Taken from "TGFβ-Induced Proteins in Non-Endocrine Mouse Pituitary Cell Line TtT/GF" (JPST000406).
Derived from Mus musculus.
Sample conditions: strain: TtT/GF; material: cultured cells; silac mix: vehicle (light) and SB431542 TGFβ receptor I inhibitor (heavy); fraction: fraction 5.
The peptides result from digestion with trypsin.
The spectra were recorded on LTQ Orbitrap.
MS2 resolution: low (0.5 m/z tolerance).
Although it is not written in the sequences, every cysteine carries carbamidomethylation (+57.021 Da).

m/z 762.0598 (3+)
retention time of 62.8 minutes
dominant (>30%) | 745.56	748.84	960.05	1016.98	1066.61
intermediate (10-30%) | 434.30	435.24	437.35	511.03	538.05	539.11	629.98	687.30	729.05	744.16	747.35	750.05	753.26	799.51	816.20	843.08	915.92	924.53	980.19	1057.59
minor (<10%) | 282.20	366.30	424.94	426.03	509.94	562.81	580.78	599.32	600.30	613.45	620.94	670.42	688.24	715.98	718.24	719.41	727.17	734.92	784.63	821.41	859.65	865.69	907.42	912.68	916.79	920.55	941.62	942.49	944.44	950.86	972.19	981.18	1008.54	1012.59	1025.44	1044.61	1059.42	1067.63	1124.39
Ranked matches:
1. GAHGIIVVYDVTDQESYANVK[Label:13C(6)]	almost certain, 99%
Precursor mass error: +4.2 ppm
Matched intensity: 38%
Backbone bonds with an ion: 12 of 20
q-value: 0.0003
Protein match: Ras-related protein Rab-1B (Rab1b, Q9D1G1)
Taxon: Mus musculus
Measured neutral mass: 2283.158 Da
Residues the ladder does not order: G1-V8, Y9-D10
Fragment annotation: y3 = 366.30; y4 = 437.35; b11²⁺ = 562.81; y10²⁺ = 580.78; y5 = 600.30; b12²⁺ = 613.45; y6 = 687.30; y6 13C = 688.24; a8 or y19³⁺ = 719.41; b14²⁺ = 734.92; b8 = 747.35; b15²⁺ = 799.51; y7 = 816.20; b16²⁺ = 843.08; b17²⁺ = 924.53; y8 = 944.44; b18²⁺ = 960.05; b19²⁺ = 1016.98; b10 = 1025.44; b20-H2O²⁺ = 1057.59; y9 = 1059.42; b20²⁺ = 1066.61; b11 = 1124.39